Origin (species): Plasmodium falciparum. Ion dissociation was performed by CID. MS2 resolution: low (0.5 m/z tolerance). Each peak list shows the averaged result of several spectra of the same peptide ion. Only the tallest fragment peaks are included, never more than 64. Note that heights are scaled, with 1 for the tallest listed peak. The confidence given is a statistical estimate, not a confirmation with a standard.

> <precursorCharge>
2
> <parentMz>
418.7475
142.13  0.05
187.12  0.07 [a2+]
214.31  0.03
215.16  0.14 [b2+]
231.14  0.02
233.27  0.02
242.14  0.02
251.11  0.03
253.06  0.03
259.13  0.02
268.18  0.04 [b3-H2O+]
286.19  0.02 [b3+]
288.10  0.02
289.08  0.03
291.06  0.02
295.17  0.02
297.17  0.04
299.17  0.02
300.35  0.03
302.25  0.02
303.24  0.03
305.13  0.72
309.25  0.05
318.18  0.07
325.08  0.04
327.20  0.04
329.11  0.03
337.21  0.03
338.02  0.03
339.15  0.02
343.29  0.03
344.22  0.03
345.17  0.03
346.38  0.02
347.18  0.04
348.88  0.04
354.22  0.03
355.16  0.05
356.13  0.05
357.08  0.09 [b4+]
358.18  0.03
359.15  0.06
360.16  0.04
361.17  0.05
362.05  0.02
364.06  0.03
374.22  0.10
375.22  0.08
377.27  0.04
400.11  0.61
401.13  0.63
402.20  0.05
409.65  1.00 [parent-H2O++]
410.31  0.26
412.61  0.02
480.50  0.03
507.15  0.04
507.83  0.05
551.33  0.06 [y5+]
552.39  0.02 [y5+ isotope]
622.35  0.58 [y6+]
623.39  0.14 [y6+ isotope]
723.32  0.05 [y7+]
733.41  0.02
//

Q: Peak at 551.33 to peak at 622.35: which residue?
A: The gap comes to 71.02. The residue that fits is alanine (A), residue mass 71.04.

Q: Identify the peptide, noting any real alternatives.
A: LTAAFSVK - high, 90%

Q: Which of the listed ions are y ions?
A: y5, y6 and y7.

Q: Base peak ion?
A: m/z 409.65 is parent-H2O++: the whole peptide after loss of water.